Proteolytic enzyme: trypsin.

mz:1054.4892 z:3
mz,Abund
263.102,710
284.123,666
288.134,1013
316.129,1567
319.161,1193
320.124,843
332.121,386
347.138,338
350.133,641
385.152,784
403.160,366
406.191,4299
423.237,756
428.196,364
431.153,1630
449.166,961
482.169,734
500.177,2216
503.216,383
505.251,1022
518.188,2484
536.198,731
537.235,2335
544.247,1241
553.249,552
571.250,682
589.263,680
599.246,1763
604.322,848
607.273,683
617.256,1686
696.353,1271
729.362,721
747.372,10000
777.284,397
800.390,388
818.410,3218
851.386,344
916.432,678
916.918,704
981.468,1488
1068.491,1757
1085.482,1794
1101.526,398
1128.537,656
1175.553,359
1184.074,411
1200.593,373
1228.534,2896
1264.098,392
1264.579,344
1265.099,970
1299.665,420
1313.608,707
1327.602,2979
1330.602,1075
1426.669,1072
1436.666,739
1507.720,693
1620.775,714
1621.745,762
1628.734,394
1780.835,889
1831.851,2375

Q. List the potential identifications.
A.
  EGFDSVC(cam)LATLHPNGHVVC(cam)SYAPLMSDGK | 0.99

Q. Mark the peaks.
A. 263.102 int. FD, 316.129 b3-H2O, 319.161 y3, 320.124 int. GFD, 332.121 int. FDS-H2O, 347.138 int. SVC(cam), 350.133 int. FDS, 406.191 y4, 423.237 int. ATLH, 431.153 b4-H2O, 449.166 b4, 482.169 int. C(cam)SYA, 505.251 int. PNGHV, 518.188 b5-H2O, 536.198 b5, 537.235 y5, 544.247 int. PLMSD, 604.322 int. PNGHVV, 617.256 b6-H2O, 729.362 y7-H2O, 747.372 y7, 777.284 b7-H2O, 800.390 y8-H2O, 818.410 y8, 916.432 y17++, 981.468 y9, 1068.491 y10, 1175.553 b11-H2O, 1184.074 y22++, 1228.534 y11, 1264.098 y23++, 1264.579 y23++ 13C, 1265.099 y23++ 13C2, 1327.602 y12, 1330.602 b12, 1426.669 y13, 1507.720 y28-H2O++, 1620.775 y15, 1831.851 y17

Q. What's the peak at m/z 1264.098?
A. The identity of the m/z 1264.098 peak is y23++: the last 23 residues (CLATLHPNGHVVCSYAPLMSDGK), charge 2+.

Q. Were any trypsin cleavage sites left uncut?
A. Missed cleavages: none.

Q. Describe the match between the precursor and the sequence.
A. We calculate m/z 1054.4878, so the error is +1.3 ppm.